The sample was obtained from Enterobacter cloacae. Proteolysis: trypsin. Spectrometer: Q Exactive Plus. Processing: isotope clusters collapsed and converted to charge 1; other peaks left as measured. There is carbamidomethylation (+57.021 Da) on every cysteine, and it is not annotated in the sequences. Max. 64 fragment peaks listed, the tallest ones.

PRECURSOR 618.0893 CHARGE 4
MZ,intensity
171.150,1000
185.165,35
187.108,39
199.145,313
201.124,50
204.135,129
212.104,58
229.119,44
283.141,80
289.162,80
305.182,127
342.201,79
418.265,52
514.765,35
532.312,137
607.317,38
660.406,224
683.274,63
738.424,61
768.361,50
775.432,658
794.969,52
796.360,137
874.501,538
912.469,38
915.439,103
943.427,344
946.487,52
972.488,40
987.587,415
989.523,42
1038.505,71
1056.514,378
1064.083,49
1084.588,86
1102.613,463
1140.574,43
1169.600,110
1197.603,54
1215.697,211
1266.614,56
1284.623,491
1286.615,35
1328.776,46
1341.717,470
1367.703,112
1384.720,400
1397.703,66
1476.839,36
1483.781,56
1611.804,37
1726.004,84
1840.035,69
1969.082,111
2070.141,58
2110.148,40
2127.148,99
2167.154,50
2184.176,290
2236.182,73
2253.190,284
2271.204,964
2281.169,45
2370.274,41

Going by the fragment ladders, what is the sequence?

Precursor m/z = 618.0893, charge = 4+, neutral mass = 2468.328 Da.

y series (read from the C-terminus; start 19.018, water plus a proton):
y2 204.135: +185.117 = a mass that would fit G + K
y3 305.182: +101.047 = T
y4 418.265: +113.083 = L/I
y5 532.312: +114.047 = N
y6 660.406: +128.094 = K
y7 775.432: +115.026 = D
y8 874.501: +99.069 = V
y9 987.587: +113.086 = L/I
y10 1102.613: +115.026 = D
y11 1215.697: +113.084 = L/I
y12 1328.776: +113.079 = L/I
y(n) 1726.004: +397.228 = an open gap
y(n) 1840.035: +114.031 = N
y(n) 1969.082: +129.047 = E
y(n) 2070.141: +101.059 = T
y(n) 2127.148: +57.007 = G
y(n) 2184.176: +57.028 = G
y(n) 2271.204: +87.028 = S
y(n) 2370.274: +99.070 = V
From the final y ion to the full peptide (MH+): 99.06 = V

Together the steps give VVSGGTEN[397.228]LLDLVDKNLT[185.117], with each open stretch written as its mass. Read L as L or I.

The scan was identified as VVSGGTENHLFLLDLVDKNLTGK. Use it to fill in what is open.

397.228 Da is HLF, whose residues add up to 397.211.
185.117 Da is GK, whose residues add up to 185.116.
Peptide mass: 2468.327 Da (calculated).

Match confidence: 0.99
Assigned peaks: 204.135 y2, 305.182 y3, 418.265 y4, 532.312 y5, 660.406 y6, 775.432 y7, 874.501 y8, 987.587 y9, 1102.613 y10, 1215.697 y11, 1328.776 y12, 738.424 y13++, 794.969 y14++, 1726.004 y15, 1840.035 y16, 1969.082 y17, 2070.141 y18, 2127.148 y19, 1064.083 y19++, 2184.176 y20, 2271.204 y21, 2370.274 y22, 199.145 b2, 187.108 y2-NH3, 201.124 y4-NH3++, 2167.154 y20-NH3, 2253.190 y21-H2O, 171.150 a2, 229.119 int(LD), 342.201 int(LLD)